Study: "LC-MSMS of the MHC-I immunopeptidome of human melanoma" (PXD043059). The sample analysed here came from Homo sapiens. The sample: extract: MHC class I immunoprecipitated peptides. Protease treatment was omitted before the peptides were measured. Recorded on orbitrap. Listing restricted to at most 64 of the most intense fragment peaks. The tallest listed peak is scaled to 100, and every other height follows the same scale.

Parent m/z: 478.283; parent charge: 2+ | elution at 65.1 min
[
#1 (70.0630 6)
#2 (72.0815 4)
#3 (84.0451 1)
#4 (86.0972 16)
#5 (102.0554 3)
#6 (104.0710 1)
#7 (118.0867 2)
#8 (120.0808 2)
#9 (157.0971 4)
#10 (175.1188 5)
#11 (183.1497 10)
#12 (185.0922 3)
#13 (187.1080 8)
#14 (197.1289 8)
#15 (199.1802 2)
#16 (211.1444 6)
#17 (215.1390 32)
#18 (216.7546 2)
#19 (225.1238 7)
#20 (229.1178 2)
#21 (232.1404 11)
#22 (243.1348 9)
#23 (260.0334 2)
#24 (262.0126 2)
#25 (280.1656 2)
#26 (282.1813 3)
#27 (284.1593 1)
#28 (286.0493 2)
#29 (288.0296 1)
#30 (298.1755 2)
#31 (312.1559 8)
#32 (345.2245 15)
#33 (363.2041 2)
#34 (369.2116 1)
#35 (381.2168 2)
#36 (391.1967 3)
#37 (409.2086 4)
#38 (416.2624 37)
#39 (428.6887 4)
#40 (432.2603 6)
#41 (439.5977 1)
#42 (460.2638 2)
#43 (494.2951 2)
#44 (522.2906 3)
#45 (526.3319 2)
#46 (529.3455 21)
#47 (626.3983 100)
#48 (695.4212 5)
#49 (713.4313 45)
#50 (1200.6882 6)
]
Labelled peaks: y1 +R (175.12), y2 +G (232.14), y3 +L (345.22), y4 +A (416.26), y5 +L (529.35), y6 +P (626.40), y7 +S (713.43), b2 +EL (243.13), y7-H2O (695.42), b2-H2O (225.12), b3-H2O (312.16), b4-H2O (409.21), b5-H2O (522.29), a1 (102.06), a2 (215.14), int. SP-CO (157.10), int. PL-CO (183.15), int. SP (185.09), int. PL (211.14), int. LSP-H2O (280.17), int. PLA (282.18), int. LSP (298.18), int. SPLA (369.21), imm. E-H2O (84.05), imm. L/I (86.10)
Putative peptide: ELSPLALGR 0.99
Formula: C42H74N12O13
Monoisotopic mass: 954.5498 Da
Intensity explained: 83%
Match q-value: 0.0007
Protein: M-phase inducer phosphatase 2 (CDC25B, P30305)
Residues whose order the peaks leave open: E1-L2